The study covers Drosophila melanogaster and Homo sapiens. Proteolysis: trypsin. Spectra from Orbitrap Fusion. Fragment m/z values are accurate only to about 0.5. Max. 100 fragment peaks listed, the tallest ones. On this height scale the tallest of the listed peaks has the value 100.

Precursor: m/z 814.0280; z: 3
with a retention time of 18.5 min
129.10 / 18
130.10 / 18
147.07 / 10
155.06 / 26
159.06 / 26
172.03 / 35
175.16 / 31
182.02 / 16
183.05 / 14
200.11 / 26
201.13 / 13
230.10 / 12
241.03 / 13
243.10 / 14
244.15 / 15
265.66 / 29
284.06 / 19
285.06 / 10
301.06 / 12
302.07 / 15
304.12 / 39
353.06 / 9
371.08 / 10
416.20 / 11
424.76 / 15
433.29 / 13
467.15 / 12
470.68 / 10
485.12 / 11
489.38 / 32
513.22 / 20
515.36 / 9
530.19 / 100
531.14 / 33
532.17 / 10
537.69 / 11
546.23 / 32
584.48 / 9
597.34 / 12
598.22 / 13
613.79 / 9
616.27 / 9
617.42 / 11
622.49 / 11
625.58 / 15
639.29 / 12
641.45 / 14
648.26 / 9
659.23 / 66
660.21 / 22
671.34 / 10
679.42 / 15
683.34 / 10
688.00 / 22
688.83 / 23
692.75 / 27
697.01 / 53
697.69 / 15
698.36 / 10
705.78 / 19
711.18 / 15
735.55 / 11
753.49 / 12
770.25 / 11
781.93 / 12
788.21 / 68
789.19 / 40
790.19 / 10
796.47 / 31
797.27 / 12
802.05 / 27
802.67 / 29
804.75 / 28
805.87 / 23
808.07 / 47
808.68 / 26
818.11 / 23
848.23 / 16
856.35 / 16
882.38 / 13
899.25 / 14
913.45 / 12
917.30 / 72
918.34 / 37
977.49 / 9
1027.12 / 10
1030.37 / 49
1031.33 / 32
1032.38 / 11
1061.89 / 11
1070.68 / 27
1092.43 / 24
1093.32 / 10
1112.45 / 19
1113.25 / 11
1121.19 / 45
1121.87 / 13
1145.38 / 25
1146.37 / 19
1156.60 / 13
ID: QATSNLNHENWDLEEEPEER (prob. 0.99)
Monoisotopic mass: 2439.0575 Da
Mass error: +1.9 ppm
Intensity explained: 50%
Residues the ladder does not order: N5-L6, H8-W11
Labelled peaks: 175.16 (y(1)) | 304.12 (y(2)) | 433.29 (y(3)) | 530.19 (y(4)) | 659.23 (y(5)) | 788.21 (y(6)) | 917.30 (y(7)) | 1030.37 (y(8)) | 1145.38 (y(9)) | 856.35 (y(13) 2+) | 913.45 (y(14) 2+) | 1027.12 (y(16) 2+) | 1070.68 (y(17) 2+) | 1121.19 (y(18) 2+) | 1156.60 (y(19) 2+) | 200.11 (b(2)) | 301.06 (b(3)) | 648.26 (b(11) 2+) | 705.78 (b(12) 2+) | 770.25 (y(6)-H2O) | 182.02 (b(2)-H2O) | 284.06 (b(3)-NH3) | 371.08 (b(4)-NH3) | 485.12 (b(5)-NH3) | 598.22 (b(6)-NH3) | 546.23 (b(10)-H2O 2+) | 172.03 (a(2)) | 808.07 (parent-H2O 3+) | 159.06 (imm W) | 531.14 (y(4) M+1) | 660.21 (y(5) M+1) | 789.19 (y(6) M+1) | 918.34 (y(7) M+1) | 1031.33 (y(8) M+1) | 1146.37 (y(9) M+1)